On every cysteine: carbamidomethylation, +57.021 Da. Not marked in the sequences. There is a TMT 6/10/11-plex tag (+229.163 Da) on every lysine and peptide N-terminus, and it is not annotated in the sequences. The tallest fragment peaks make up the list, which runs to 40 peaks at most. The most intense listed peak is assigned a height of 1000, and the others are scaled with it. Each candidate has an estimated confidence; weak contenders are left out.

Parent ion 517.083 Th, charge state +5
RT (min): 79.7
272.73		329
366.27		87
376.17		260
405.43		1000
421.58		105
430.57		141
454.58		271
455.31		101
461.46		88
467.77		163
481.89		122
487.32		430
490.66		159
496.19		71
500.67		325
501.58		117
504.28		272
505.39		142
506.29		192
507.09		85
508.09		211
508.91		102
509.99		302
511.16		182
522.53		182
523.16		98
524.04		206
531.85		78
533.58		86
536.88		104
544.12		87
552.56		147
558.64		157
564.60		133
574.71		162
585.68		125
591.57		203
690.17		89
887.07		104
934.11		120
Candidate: ASGQASELAPSTADSAVPPAPAK, high, 90%
Modified residues: only the fixed ones
Molecular formula: C106[13C]8H187N27[15N]2O38
Monoisotopic mass: 2580.3801 Da
Intensity explained: 32%
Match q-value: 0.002
From protein: Neural cell adhesion molecule 1 (Ncam1, A0A0A6YY91)
Position in protein: 1026-1048
Measured neutral mass: 2580.379 Da
Peptide ends: one end was not made by the enzyme
Order taken from the database: A1-L8, A9-A13, D14-V17, P18-A20, P21-A22
Labelled peaks:
* 405.43 = y(6)²⁺
* 487.32 = b(8)²⁺
* 272.73 = y(3)²⁺
* 376.17 = y(1)
* 591.57 = y(10)²⁺
* 887.07 = b(17)²⁺

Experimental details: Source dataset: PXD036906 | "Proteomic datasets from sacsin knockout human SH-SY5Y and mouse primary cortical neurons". Organism(s): Mus musculus. Enzyme: trypsin. Peptide fragmentation: CID. The fragment scans are low resolution (about ±0.5 m/z).